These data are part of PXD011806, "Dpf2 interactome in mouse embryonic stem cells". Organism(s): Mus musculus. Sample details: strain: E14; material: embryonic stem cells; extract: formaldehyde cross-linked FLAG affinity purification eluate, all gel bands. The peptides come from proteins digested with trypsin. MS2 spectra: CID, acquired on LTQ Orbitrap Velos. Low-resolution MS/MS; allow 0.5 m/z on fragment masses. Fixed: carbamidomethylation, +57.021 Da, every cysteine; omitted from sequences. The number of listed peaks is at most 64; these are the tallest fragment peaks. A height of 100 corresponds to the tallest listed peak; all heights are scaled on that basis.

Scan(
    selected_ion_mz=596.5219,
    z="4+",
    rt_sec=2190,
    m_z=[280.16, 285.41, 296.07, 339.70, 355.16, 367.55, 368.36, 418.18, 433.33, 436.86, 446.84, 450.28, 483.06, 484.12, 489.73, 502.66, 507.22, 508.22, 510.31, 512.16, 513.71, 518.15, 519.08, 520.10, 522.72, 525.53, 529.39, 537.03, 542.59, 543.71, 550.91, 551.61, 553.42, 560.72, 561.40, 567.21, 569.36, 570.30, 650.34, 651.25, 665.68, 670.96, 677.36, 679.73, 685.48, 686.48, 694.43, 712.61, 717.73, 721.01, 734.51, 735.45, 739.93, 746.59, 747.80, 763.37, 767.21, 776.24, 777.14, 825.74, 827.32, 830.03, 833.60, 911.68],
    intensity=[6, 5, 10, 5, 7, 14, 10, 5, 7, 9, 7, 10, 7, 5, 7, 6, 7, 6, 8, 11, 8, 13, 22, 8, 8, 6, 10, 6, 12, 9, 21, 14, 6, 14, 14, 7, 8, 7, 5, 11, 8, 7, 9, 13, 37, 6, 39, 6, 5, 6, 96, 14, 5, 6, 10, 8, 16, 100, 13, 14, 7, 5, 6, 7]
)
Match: HQGVM(+15.99)VGM(+15.99)GQKDSYVGDEAQSK [weak] or H(+15.99)QGVMVGM(+15.99)GQKDSYVGDEAQSK [very weak]
The fragments leave the site open.
Peak identities, taking the likeliest candidate: y4 433.33, b8 2+ 436.86, b10 2+ 529.39, y10 2+ 542.59, b15 3+ 550.91, b5 569.36, b6-H2O 650.34, y6 677.36, b13-H2O 2+ 685.48, b13 2+ 694.43, y7 734.51, y7 isotope 735.45, b14 2+ 776.24, b15 2+ 825.74, y15 2+ 830.03